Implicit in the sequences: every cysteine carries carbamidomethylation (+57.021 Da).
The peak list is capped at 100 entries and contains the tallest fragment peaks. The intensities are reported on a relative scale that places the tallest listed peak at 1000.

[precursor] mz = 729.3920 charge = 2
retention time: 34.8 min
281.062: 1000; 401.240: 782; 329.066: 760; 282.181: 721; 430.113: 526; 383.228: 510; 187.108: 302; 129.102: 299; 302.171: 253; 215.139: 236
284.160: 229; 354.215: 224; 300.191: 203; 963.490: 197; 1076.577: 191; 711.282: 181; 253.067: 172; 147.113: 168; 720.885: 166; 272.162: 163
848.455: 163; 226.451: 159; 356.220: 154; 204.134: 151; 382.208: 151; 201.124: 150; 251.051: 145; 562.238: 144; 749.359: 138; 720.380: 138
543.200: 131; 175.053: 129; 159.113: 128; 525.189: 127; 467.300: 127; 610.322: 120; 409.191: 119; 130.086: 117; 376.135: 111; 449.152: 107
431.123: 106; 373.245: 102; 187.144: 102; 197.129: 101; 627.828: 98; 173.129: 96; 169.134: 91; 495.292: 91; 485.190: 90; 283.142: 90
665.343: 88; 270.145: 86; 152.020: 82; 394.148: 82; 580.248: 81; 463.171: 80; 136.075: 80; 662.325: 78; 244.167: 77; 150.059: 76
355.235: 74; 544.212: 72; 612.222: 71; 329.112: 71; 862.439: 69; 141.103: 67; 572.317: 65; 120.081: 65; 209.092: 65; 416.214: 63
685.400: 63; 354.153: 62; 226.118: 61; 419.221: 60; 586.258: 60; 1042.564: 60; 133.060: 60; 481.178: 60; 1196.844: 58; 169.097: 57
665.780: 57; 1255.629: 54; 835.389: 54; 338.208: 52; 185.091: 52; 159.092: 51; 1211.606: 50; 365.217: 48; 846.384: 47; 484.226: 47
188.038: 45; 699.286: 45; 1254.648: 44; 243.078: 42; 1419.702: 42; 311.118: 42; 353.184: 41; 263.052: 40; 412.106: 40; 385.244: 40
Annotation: y1-H2O+ = 129.102, y1-NH3+ = 130.086, Y immonium = 136.075, y1+ = 147.113, y2-NH3+ = 187.108, y2+ = 204.134, b2-NH3+ = 209.092, b2+ = 226.118, b3+ = 283.142, a4+ = 354.215, b4+ = 382.208, y4+ = 416.214, a5+ = 467.300, b5+ = 495.292, y5+ = 572.317, b6+ = 610.322, b11++ = 627.828, y12++ = 665.343, y6+ = 685.400, prec-H2O++ = 720.380, prec-NH3++ = 720.885, y7+ = 848.455, y8+ = 963.490, b9+ = 1042.564, y9+ = 1076.577, b11+ = 1254.648
Best hit: KN(-17.03)GVLDYLRPDGK (fair)
Measured neutral mass: 1456.769 Da

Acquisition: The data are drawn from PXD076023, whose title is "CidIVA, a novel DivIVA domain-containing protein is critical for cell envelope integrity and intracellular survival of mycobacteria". Enzyme: trypsin. MS instrument: orbitrap | fragmentation: HCD.